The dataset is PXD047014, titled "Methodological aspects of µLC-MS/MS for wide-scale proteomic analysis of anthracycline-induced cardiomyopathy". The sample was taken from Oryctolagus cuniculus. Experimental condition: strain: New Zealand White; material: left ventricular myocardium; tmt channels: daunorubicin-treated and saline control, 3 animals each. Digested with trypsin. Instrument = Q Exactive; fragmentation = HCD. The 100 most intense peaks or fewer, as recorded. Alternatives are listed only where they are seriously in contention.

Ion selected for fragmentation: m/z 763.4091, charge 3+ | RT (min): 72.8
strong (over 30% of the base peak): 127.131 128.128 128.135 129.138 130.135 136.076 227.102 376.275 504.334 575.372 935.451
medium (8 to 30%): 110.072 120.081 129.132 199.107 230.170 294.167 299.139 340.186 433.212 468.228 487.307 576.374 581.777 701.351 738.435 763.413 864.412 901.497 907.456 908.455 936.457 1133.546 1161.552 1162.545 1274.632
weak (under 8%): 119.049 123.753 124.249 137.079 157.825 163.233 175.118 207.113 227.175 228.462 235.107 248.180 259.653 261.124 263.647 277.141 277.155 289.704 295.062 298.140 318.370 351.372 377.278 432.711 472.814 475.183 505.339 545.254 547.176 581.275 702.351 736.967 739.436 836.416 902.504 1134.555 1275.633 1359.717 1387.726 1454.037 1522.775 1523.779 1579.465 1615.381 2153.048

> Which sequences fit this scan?
RHPYFYAPELLYYAQK[+229.1629]
Estimated confidence: 0.99

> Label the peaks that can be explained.
376.28 is y1 | 504.33 is y2 | 575.37 is y3 | 738.44 is y4 | 901.50 is y5 | 294.17 is b2 | 701.35 is b5 | 864.41 is b6 | 432.71 is b6++ | 935.45 is b7 | 468.23 is b7++ | 1161.55 is b9 | 581.28 is b9++ | 1274.63 is b10 | 1387.73 is b11 | 487.31 is y2-NH3 | 277.14 is b2-NH3 | 836.42 is a6 | 907.46 is a7 | 1133.55 is a9 | 1359.72 is a11 | 199.11 is int PE-CO | 207.11 is int YA-CO | 227.10 is int PE | 227.18 is int LL | 235.11 is int YA | 261.12 is int PY | 277.16 is int LY | 298.14 is int APE | 340.19 is int PEL | 545.25 is int HPYF | 110.07 is H immonium | 120.08 is F immonium | 136.08 is Y immonium | 230.17 is intact tag | 127.13 is tag reporter | 128.13 is tag reporter | 128.14 is tag reporter | 129.13 is tag reporter | 129.14 is tag reporter | 130.14 is tag reporter | 137.08 is Y immonium isotope | 377.28 is y1 isotope | 505.34 is y2 isotope | 576.37 is y3 isotope | 581.78 is b9++ isotope | 702.35 is b5 isotope | 739.44 is y4 isotope | 902.50 is y5 isotope | 908.46 is a7 isotope | 936.46 is b7 isotope | 1134.56 is a9 isotope | 1275.63 is b10 isotope

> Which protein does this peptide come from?
Albumin (ALB, P49065), residues 169 to 184.